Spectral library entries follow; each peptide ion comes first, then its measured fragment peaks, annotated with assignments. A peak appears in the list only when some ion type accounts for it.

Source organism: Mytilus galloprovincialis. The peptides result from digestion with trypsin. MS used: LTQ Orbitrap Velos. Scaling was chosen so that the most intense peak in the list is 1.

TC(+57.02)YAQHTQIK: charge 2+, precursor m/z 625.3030
```
110.072 / 0.08 (Imm-H)
129.102 / 0.09 (y1-H2O)
130.086 / 0.08 (y1-NH3)
136.076 / 0.34 (Imm-Y)
147.113 / 0.24 (y1)
207.113 / 0.12 (internal-YA-CO)
221.103 / 0.27 (internal-HT-H2O)
230.113 / 0.24 (internal-TQ)
234.090 / 0.38 (a2)
235.108 / 0.07 (internal-YA)
238.130 / 0.06 (internal-QH-CO)
239.114 / 0.20 (internal-HT)
260.197 / 0.25 (y2)
262.085 / 1.00 (b2)
266.125 / 0.09 (internal-QH)
296.106 / 0.37 (internal-C(+57.02)Y-CO)
324.101 / 0.12 (internal-C(+57.02)Y)
337.162 / 0.11 (internal-AQH)
349.162 / 0.13 (internal-QHT-H2O)
367.173 / 0.16 (internal-QHT)
370.244 / 0.12 (y3-H2O)
371.228 / 0.14 (y3-NH3)
388.255 / 0.11 (y3)
395.137 / 0.09 (internal-C(+57.02)YA)
425.148 / 0.17 (b3)
438.209 / 0.07 (internal-AQHT)
480.255 / 0.11 (internal-HTQI)
489.302 / 0.35 (y4)
500.223 / 0.08 (internal-YAQH)
566.268 / 0.17 (y9-NH3++)
574.781 / 0.07 (y9++)
608.356 / 0.11 (y5-H2O)
736.411 / 0.09 (y6-H2O)
737.396 / 0.13 (y6-NH3)
754.421 / 0.12 (y6)
761.302 / 0.07 (b6)
825.459 / 0.41 (y7)
862.353 / 0.06 (b7)
970.506 / 0.06 (y8-H2O)
988.520 / 0.31 (y8)
```
Match confidence: confident

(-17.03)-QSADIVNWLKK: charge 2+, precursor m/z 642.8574
```
129.103 / 0.28 (y1-H2O)
130.087 / 0.07 (y1-NH3)
141.067 / 0.09 (internal-SA-H2O)
147.114 / 0.15 (y1)
159.078 / 0.09 (internal-SA)
159.093 / 1.00 (Imm-W)
171.077 / 0.17 (a2)
181.062 / 0.13 (b2-H2O)
185.166 / 0.16 (internal-IV-CO)
186.125 / 0.05 (internal-VN-CO)
187.073 / 0.21 (internal-AD)
199.073 / 0.10 (b2)
201.125 / 0.62 (internal-DI-CO)
213.161 / 0.08 (internal-IV)
214.120 / 0.34 (internal-VN)
229.120 / 0.13 (internal-DI)
242.115 / 0.06 (a3)
242.188 / 0.13 (internal-LK)
252.099 / 0.14 (b3-H2O)
257.199 / 0.10 (y2-H2O)
258.183 / 0.05 (y2-NH3)
270.110 / 0.16 (b3)
273.136 / 0.40 (internal-NW-CO)
274.104 / 0.07 (internal-SAD)
275.209 / 0.41 (y2)
301.131 / 0.23 (internal-NW)
327.205 / 0.09 (internal-IVN)
357.142 / 0.15 (a4)
385.138 / 0.77 (b4)
388.295 / 0.16 (y3)
400.200 / 0.30 (internal-VNW)
414.216 / 0.15 (internal-NWL)
470.228 / 0.24 (a5)
498.221 / 0.16 (b5)
513.284 / 0.08 (internal-IVNW)
574.375 / 0.13 (y4)
597.294 / 0.05 (b6)
671.395 / 0.07 (y5-NH3)
688.419 / 0.30 (y5)
787.487 / 0.41 (y6)
900.571 / 0.07 (y7)
1015.597 / 0.05 (y8)
```
Match confidence: confident

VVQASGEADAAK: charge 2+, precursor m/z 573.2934
```
129.102 / 0.07 (y1-H2O)
130.086 / 0.04 (y1-NH3)
145.060 / 0.07 (internal-SG)
147.113 / 0.15 (y1)
159.076 / 0.09 (internal-AS)
171.149 / 1.00 (a2)
172.108 / 0.15 (internal-QA-CO)
183.076 / 0.16 (internal-EA-H2O)
187.071 / 0.28 (internal-GE)
199.144 / 0.31 (b2)
200.103 / 0.15 (internal-QA)
200.138 / 0.08 (y2-H2O)
201.087 / 0.05 (internal-EA)
218.150 / 0.28 (y2)
228.134 / 0.18 (internal-VQ)
258.108 / 0.20 (internal-GEA)
274.103 / 0.18 (internal-SGE)
289.186 / 0.29 (y3)
299.172 / 0.05 (internal-VQA)
327.202 / 0.20 (b3)
345.140 / 0.08 (internal-ASGE)
373.134 / 0.06 (internal-GEAD)
374.675 / 0.05 (y8++)
404.213 / 0.17 (y4)
465.219 / 0.43 (y10-H2O++)
475.251 / 0.30 (y5)
604.292 / 0.10 (y6)
661.314 / 0.33 (y7)
748.345 / 0.55 (y8)
819.382 / 0.58 (y9)
929.430 / 0.11 (y10-H2O)
930.415 / 0.25 (y10-NH3)
947.442 / 0.23 (y10)
```
Match confidence: confident

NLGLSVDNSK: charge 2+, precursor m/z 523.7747
```
129.101 / 0.08 (y1-H2O)
143.116 / 0.10 (internal-LG-CO)
147.111 / 0.08 (y1)
159.111 / 0.12 (internal-SV-CO)
169.096 / 0.04 (internal-SV-H2O)
171.111 / 0.07 (internal-LG)
183.111 / 0.17 (internal-LS-H2O)
187.106 / 0.06 (internal-SV)
200.138 / 0.64 (a2)
201.121 / 0.04 (internal-LS)
211.106 / 0.16 (b2-NH3)
216.133 / 0.03 (y2-H2O)
228.132 / 0.25 (b2)
234.144 / 0.10 (y2)
240.131 / 0.04 (internal-GLS-H2O)
258.143 / 0.05 (internal-GLS)
268.128 / 0.04 (b3-NH3)
285.153 / 0.12 (b3)
302.130 / 0.03 (internal-SVD)
331.155 / 0.03 (y3-NH3)
348.184 / 0.12 (y3)
463.210 / 0.11 (y4)
562.277 / 0.12 (y5)
649.310 / 0.56 (y6)
762.393 / 0.17 (y7)
801.404 / 0.04 (y8-H2O)
802.389 / 0.05 (y8-NH3)
819.412 / 1.00 (y8)
```
Match confidence: confident

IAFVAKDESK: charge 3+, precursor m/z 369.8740
```
120.081 / 0.47 (Imm-F)
129.102 / 0.23 (y1-H2O)
130.086 / 0.06 (y1-NH3)
143.118 / 0.02 (internal-VA-CO)
147.113 / 0.09 (y1)
157.134 / 0.19 (a2)
171.113 / 0.04 (internal-VA)
185.128 / 0.18 (b2)
191.118 / 0.43 (internal-AF-CO)
199.071 / 0.02 (internal-ES-H2O)
200.139 / 0.08 (internal-AK)
216.134 / 0.06 (y2-H2O)
217.081 / 0.06 (internal-ES)
219.113 / 0.26 (internal-AF)
219.149 / 0.25 (internal-FV-CO)
234.145 / 0.27 (y2)
244.130 / 0.02 (internal-KD)
245.077 / 0.04 (internal-DE)
247.144 / 0.08 (internal-FV)
315.165 / 0.04 (internal-AKD)
318.181 / 0.07 (internal-AFV)
339.177 / 0.05 (y6++)
345.177 / 0.08 (y3-H2O)
363.188 / 0.06 (y3)
373.172 / 0.02 (internal-KDE)
388.711 / 0.21 (y7++)
462.245 / 0.58 (y8++)
478.214 / 0.12 (y4)
497.763 / 1.00 (y9++)
606.310 / 0.10 (y5)
659.334 / 0.03 (y6-H2O)
677.347 / 0.43 (y6)
776.415 / 0.22 (y7)
```
Match confidence: confident

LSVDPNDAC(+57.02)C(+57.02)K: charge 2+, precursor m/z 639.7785
```
129.102 / 0.13 (y1-H2O)
130.086 / 0.06 (y1-NH3)
133.043 / 0.21 (Imm-C(cam))
147.113 / 0.12 (y1)
159.113 / 0.69 (internal-SV-CO)
169.097 / 0.08 (internal-SV-H2O)
173.128 / 0.59 (a2)
183.112 / 0.18 (b2-H2O)
184.108 / 0.17 (internal-PN-CO)
185.092 / 0.20 (internal-DP-CO)
187.108 / 0.31 (internal-SV)
201.123 / 0.65 (b2)
202.082 / 0.08 (internal-ND-CO)
204.080 / 0.08 (internal-AC(+57.02)-CO)
212.103 / 0.48 (internal-PN)
213.087 / 0.09 (internal-DP)
215.102 / 0.10 (internal-VD)
230.077 / 0.28 (internal-ND)
232.075 / 0.08 (internal-AC(+57.02))
282.181 / 0.12 (b3-H2O)
289.132 / 0.11 (y2-H2O)
290.117 / 0.12 (y2-NH3)
301.115 / 0.12 (internal-NDA)
302.135 / 0.21 (internal-SVD)
307.143 / 0.57 (y2)
321.068 / 0.12 (internal-C(+57.02)C(+57.02))
327.130 / 0.70 (internal-DPN)
347.102 / 0.06 (internal-DAC(+57.02))
398.167 / 0.20 (internal-PNDA)
424.156 / 0.07 (y7-NH3++)
432.669 / 0.24 (y7++)
442.156 / 0.10 (internal-DPND)
450.146 / 0.06 (y3-NH3)
467.173 / 0.45 (y3)
538.210 / 0.35 (y4)
558.196 / 0.11 (internal-PNDAC(+57.02))
653.237 / 0.25 (y5)
750.249 / 0.05 (y6-NH3)
767.281 / 0.26 (y6)
847.307 / 0.07 (y7-NH3)
864.332 / 1.00 (y7)
979.360 / 0.19 (y8)
```
Match confidence: confident